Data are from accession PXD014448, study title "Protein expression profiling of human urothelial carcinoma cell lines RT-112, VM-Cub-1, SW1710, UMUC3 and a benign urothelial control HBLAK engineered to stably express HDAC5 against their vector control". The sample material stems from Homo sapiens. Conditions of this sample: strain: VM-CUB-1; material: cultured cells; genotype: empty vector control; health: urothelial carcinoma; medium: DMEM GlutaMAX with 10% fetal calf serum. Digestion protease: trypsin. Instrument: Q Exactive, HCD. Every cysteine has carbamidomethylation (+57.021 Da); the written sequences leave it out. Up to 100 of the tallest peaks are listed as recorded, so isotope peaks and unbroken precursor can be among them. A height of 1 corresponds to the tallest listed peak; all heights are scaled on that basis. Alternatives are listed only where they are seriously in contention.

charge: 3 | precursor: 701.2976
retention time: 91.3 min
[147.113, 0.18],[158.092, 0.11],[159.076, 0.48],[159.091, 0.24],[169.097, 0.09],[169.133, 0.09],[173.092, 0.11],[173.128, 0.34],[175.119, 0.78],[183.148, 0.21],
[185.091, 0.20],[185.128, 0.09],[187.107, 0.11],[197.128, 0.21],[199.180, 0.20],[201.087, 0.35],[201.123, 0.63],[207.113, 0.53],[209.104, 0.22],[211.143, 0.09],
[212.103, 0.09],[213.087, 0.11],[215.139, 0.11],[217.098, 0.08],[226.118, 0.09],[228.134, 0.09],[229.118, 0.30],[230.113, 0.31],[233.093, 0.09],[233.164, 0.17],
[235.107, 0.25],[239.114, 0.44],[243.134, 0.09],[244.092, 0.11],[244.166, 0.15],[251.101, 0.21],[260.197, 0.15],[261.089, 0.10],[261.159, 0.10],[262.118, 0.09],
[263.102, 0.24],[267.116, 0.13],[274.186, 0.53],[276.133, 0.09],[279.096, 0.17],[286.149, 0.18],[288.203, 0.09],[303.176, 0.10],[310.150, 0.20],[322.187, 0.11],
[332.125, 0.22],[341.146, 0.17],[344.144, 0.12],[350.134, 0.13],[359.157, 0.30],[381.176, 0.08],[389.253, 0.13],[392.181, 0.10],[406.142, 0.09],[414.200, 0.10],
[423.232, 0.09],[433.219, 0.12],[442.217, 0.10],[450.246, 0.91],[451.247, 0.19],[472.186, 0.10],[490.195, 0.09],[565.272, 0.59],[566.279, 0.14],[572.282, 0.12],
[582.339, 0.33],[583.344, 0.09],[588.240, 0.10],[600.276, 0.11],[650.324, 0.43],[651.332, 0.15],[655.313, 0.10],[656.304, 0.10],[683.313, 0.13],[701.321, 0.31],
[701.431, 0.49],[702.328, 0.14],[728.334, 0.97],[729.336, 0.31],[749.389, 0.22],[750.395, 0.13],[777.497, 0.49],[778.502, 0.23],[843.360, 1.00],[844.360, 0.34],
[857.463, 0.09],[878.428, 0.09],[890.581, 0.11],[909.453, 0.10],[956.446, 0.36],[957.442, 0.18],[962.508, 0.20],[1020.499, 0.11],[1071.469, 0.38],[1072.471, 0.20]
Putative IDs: {"SAAEMYGSSFDLDYDFQR": 0.99}
Monoisotopic mass: 2100.8735 Da; Explained intensity: 41%; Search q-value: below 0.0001; From protein: Isoform C1 of Heterogeneous nuclear ribonucleoproteins C1/C2 (HNRNPC, P07910-2); Organism: Homo sapiens; Order taken from the database: S1-A2, Y6-F10
Explained peaks: y1 = 175.119, y2 = 303.176, y3 = 450.246, y4 = 565.272, y5 = 728.334, y6 = 843.360, y7 = 956.446, y8 = 1071.469, b2 = 159.076, b3 = 230.113, b4 = 359.157, b5 = 490.195, y1-NH3 = 158.092, y2-NH3 = 286.149, y3-NH3 = 433.219, b3-H2O = 212.103, b4-H2O = 341.146, b5-H2O = 472.186, int. AEM = 332.125, int. DLD = 344.144, int. SFD = 350.134, int. LDY = 392.181, y3 iso1 = 451.247, y4 iso1 = 566.279, y5 iso1 = 729.336, y6 iso1 = 844.360, y7 iso1 = 957.442, y8 iso1 = 1072.471